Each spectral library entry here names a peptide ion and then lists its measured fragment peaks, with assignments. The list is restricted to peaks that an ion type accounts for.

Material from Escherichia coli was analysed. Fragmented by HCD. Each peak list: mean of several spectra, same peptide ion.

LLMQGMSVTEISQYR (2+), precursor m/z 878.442
136.076 16 immonium Y
175.119 25 y1
199.181 75 a2
227.176 92 b2
260.106 38 internal MQ
338.182 13 y2
358.216 9 b3
466.241 10 y3
553.273 44 y4
666.357 29 y5
795.400 23 y6
896.447 80 y7
995.516 35 y8
1082.548 81 y9
1213.589 27 y10
1270.610 100 y11
1381.647 14 y12-NH3
1398.670 30 y12
1529.713 21 y13
Match confidence: 99%

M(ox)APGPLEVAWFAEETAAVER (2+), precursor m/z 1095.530
120.081 9 immonium F
159.092 9 immonium W
175.119 16 y1
183.150 5 internal PL-CO
191.085 15 a2
211.145 6 internal PL
219.080 9 b2
242.150 7 internal AAV
243.133 6 internal LE
252.134 7 b3-CH4SO
268.164 6 internal GPL
304.162 7 y2
340.188 4 internal PLE
365.219 13 internal PGPL
373.155 6 b4
397.211 4 internal GPLE
403.232 5 y3
474.270 6 y4
494.264 20 internal PGPLE
519.293 6 b6-CH4SO
545.309 4 y5
583.288 6 b6
593.328 20 internal PGPLEV
646.354 9 y6
712.334 7 b7
775.395 7 y7
811.404 5 b8
904.439 12 y8
909.463 6 y16++
975.468 19 y9
977.490 8 y18-H2O++
986.497 100 y18++
1122.538 30 y10
1308.620 34 y11
1379.661 40 y12
1460.729 5 y13-H2O
1607.786 9 y14
1971.982 6 y18
Match confidence: 99%

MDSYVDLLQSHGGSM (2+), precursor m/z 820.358
195.088 6 internal HG
201.124 6 internal DL-CO
203.066 6 internal DS
219.080 20 a2
223.108 33 internal SY-CO
225.098 16 internal SH
229.118 6 internal DL
235.144 8 internal YV-CO
237.090 7 y2
247.075 68 b2
251.103 27 internal SY
263.139 5 internal YV
282.119 6 internal SHG
306.112 4 a3
316.096 47 b3-H2O
328.188 5 internal VDL
332.160 5 internal SYV-H2O
333.122 3 y4-H2O
334.107 67 b3
342.202 5 internal DLL
348.119 20 internal DSY-H2O
350.171 9 internal SYV
353.156 4 internal QSH
366.129 18 internal DSY
378.166 7 internal YVD
469.175 27 a4
479.158 26 b4-H2O
488.192 52 y5
497.170 15 b4
557.214 6 y6-H2O
568.243 9 a5
575.224 56 y6
596.238 6 b5
685.270 19 y7-H2O
686.259 26 y7-NH3
703.282 36 y7
711.266 8 b6
798.356 5 y8-H2O
816.367 55 y8
929.452 33 y9
1026.470 9 y10-H2O
1027.460 11 y10-NH3
1044.478 100 y10
1143.545 53 y11
1306.613 12 y12
1393.645 13 y13
1394.644 13 y13 isotope
Match confidence: 99%